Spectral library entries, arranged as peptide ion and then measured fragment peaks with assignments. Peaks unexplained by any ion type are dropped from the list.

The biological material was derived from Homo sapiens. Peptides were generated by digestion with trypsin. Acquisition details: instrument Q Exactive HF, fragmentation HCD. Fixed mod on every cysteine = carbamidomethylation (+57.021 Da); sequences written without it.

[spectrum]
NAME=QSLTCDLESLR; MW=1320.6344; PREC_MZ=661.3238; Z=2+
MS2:
101.071=269 <a1>
102.055=129 <immonium E>
173.128=112 <internal-SL-CO>
175.119=492 <y1>
187.144=169 <internal-LT-CO>
188.103=215 <a2>
197.128=288 <internal-LT-H2O>
198.088=401 <b2-H2O>
199.070=106 <b2-NH3>
201.124=182 <internal-SL>
215.138=190 <internal-LT>
216.098=351 <b2>
229.117=193 <internal-DL>
288.202=114 <y2>
311.171=296 <b3-H2O>
312.157=145 <b3-NH3>
329.182=172 <b3>
375.235=352 <y3>
377.112=126 <internal-TCD>
412.219=119 <b4-H2O>
413.202=288 <b4-NH3>
504.278=316 <y4>
617.362=595 <y5>
652.319=786 <precursor-H2O^2+>
687.278=116 <b6-H2O>
732.387=711 <y6>
892.417=999 <y7>
993.467=922 <y8>
1106.553=439 <y9>
How sure: near certain, 99%